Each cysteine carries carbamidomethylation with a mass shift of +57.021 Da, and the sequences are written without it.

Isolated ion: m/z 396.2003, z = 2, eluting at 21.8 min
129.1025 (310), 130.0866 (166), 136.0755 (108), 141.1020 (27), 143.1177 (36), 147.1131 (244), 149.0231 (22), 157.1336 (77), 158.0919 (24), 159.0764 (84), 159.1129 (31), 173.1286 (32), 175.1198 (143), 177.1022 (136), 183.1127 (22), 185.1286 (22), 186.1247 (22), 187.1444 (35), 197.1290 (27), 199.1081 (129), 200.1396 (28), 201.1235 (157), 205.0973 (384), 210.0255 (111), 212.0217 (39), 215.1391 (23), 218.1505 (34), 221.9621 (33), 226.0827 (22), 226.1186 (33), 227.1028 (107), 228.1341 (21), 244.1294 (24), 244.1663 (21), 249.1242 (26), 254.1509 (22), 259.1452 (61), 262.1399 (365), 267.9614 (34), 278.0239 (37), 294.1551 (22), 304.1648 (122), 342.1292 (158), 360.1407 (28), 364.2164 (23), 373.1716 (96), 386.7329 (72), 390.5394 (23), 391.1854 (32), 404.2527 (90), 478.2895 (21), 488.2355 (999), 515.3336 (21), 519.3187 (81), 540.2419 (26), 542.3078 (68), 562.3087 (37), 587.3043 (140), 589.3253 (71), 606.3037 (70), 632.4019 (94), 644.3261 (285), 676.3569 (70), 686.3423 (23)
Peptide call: FGVPEDK
Probability: 0.99
Modified residues: none; Elemental formula: C36H54N8O12; Monoisotopic mass: 790.3861 Da; Error: -0.1 ppm; Explained intensity: 63%; Bonds covered: 6 of 6; Protein: Elongation factor 2 (efbA, P15112); Protein positions: 231-237; Taxon: Dictyostelium discoideum; Stretches of unproven order: none
Explained peaks:
y1	147.1131
y2	262.1399
y3	391.1854
y4	488.2355
y5	587.3043
y5²⁺	294.1551
y6	644.3261
b2	205.0973
b3	304.1648
y1-H2O	129.1025
y1-NH3	130.0866
y2-H2O	244.1294
y3-H2O	373.1716
a2	177.1022
VP internal	197.1290
PE-CO internal	199.1081
PE internal	227.1028
GVP internal	254.1509
PED internal	342.1292

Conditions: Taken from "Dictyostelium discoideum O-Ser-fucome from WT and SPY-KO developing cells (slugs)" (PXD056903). The sample was taken from Dictyostelium discoideum. O-fucosylated proteins of Dictyostelium discoideum slugs were captured by immunoprecipitation with anti-O-Ser-fucose antibodies. Wild-type AX3 was compared with a spy knockout lacking the O-fucosyltransferase, using three biological replicates with three technical replicates each. Sample details: strain: AX3; genotype: wild type; treatment: immunoprecipitation with anti-O-Ser-fucose antibody; extract: anti-FOS immunoprecipitate. The digest was prepared with trypsin. Fragmentation by HCD; spectra measured on Q Exactive Plus.